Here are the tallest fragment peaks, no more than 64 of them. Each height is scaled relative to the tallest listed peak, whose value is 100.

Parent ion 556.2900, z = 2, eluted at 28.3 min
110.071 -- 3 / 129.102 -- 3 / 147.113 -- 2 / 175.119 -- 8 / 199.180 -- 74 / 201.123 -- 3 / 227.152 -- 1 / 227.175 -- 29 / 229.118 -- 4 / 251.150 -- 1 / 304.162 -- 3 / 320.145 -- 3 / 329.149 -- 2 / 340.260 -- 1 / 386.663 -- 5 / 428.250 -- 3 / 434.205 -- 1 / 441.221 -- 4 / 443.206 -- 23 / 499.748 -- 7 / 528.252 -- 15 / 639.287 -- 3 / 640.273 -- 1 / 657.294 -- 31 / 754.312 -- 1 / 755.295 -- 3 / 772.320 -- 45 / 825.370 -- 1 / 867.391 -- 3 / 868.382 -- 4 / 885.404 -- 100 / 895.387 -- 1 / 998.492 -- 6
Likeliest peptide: LILDESHER (confidence 0.99)
Modified residues: none
Calculated mass: 1110.5669 Da
Precursor mass error: -1.3 ppm
Matched intensity: 97%
Bonds covered: 8 of 8
Organism: Homo sapiens
Order taken from the database: none
Assigned peaks: 110.071 is immonium H | 175.119 is y1 | 199.180 is a2 | 201.123 is int. LD-CO | 227.175 is b2 | 229.118 is int. LD | 304.162 is y2 | 320.145 is y5-H2O(2+) | 329.149 is y5(2+) | 340.260 is b3 | 386.663 is y6(2+) | 434.205 is y7-H2O(2+) | 441.221 is y3 | 443.206 is y7(2+) | 499.748 is y8(2+) | 528.252 is y4 | 639.287 is y5-H2O | 640.273 is y5-NH3 | 657.294 is y5 | 754.312 is y6-H2O | 755.295 is y6-NH3 | 772.320 is y6 | 867.391 is y7-H2O | 868.382 is y7-NH3 | 885.404 is y7 | 998.492 is y8

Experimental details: Organism: Homo sapiens. Which fragmentation method? HCD.